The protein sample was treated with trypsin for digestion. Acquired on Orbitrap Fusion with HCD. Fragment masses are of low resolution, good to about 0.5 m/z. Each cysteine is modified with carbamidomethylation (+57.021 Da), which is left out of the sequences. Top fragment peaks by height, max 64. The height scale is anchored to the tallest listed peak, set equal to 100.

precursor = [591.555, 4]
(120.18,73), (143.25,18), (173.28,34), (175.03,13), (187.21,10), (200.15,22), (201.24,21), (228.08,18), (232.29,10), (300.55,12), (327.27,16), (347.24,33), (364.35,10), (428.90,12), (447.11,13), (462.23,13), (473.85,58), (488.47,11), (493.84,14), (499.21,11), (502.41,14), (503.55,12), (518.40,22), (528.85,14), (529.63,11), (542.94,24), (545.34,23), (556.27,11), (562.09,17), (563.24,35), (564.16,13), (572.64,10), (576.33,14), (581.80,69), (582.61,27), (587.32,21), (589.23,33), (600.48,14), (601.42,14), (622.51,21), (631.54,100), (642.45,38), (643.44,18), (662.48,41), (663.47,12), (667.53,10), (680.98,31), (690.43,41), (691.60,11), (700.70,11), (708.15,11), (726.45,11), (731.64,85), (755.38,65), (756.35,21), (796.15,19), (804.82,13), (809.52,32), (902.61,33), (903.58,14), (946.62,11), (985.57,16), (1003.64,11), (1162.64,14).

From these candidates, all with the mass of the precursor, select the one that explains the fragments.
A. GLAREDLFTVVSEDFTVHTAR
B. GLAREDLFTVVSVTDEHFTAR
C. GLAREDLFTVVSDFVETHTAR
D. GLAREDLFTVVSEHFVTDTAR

Candidate D. Match counts for b and y ions: 17 for A, 17 for B, 15 for C and 21 for D.

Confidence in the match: 99%
Ions assigned: 631.54 y11 2+; 731.64 y13 2+; 120.18 imm F; 581.80 y10 2+; 755.38 b7; 473.85 y8 2+; 662.48 y6; 642.45 b6; 563.24 y5; 347.24 y3; 902.61 b8; 809.52 y7; 680.98 y12 2+; 542.94 b10-H2O 2+; 545.34 y5-H2O; 587.32 parent-H2O 4+; 756.35 b7 13C; 796.15 y14-H2O 2+; 143.25 a2; 643.44 b6 13C; 985.57 b9-H2O; 601.42 b11 2+ or b16 3+; 903.58 b8 13C; 1162.64 y10; 502.41 b9 2+; 175.03 y1; 564.16 y5 13C; 462.23 y4; 663.47 y6 13C; 1003.64 b9; 946.62 y8